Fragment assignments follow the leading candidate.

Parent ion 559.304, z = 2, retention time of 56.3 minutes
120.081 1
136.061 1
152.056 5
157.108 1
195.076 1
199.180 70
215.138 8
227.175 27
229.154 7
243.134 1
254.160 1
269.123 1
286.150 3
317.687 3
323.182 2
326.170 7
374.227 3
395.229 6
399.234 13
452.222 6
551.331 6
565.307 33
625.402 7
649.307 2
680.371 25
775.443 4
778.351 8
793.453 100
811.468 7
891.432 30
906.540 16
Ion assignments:
229.154,y2 +PI
649.307,y5 +RPS(+79.97)
778.351,y6 +E
891.432,y7 +L
227.175,b2 +LL
625.402,b5 +LER
395.229,y4-H3PO4
551.331,y5-H3PO4
680.371,y6-H3PO4
793.453,y7-H3PO4
906.540,y8-H3PO4
199.180,a2
215.138,internal LE-CO
243.134,internal LE
254.160,internal RP
286.150,internal ER
399.234,internal LER
Hits:
  LLLERPS(+79.97)PI (0.99)
PTMs: phosphorylation on S7; Matched intensity: 81%; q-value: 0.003; Protein match: RNA-binding protein 15 (RBM15, Q96T37); Protein's organism: Homo sapiens; Termini: one end was not made by the enzyme; Order taken from the database: P6-S7, P8-I9

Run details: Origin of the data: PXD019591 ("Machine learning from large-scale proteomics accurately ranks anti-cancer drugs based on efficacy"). Origin (species): Homo sapiens. Recorded for this sample: material: cancer cell line. Proteolysis was carried out with trypsin. The mass spectrometer used for acquisition was Q Exactive Plus.